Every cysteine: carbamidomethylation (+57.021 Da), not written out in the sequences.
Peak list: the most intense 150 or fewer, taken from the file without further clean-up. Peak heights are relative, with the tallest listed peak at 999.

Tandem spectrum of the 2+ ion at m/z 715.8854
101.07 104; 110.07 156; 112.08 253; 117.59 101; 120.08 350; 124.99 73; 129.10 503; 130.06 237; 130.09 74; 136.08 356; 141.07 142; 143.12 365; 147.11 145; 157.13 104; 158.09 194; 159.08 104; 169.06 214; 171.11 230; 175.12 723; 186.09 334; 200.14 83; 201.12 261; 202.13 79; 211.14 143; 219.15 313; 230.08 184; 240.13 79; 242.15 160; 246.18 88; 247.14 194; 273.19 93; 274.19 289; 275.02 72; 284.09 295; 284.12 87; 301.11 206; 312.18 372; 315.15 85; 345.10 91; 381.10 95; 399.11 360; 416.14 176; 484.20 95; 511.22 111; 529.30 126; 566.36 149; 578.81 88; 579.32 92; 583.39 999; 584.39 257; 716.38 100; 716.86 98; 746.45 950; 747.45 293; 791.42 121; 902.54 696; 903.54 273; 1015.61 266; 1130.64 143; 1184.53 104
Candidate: ANDDLK[Formyl]YPLVVR
Probability: 90%
Modifications: formylation on K6 | Precursor mass error: -0.2 ppm | Matched intensity: 55% | Observed mass: 1429.756 Da
Ions assigned:
| m/z | ion |
|---|---|
| 583.39 | y5 |
| 746.45 | y6 |
| 175.12 | y1 |
| 902.54 | y7 |
| 399.11 | b4-NH3 |
| 136.08 | imm Y |
| 186.09 | b2 |
| 284.09 | b3-NH3 |
| 747.45 | y6 iso1 |
| 274.19 | y2 |
| 1015.61 | y8 |
| 584.39 | y5 iso1 |
| 169.06 | b2-NH3 |
| 301.11 | b3 |
| 158.09 | a2 |
| 230.08 | int(ND) |
| 416.14 | b4 |
| 566.36 | y5-NH3 |
| 211.14 | int(PL) |
| 1130.64 | y9 |
| 511.22 | b5-H2O |
| 345.10 | int(NDD) |

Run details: Organism: Nitrospira moscoviensis. The proteins were cleaved with trypsin. Tandem mass spectra were obtained on Q Exactive.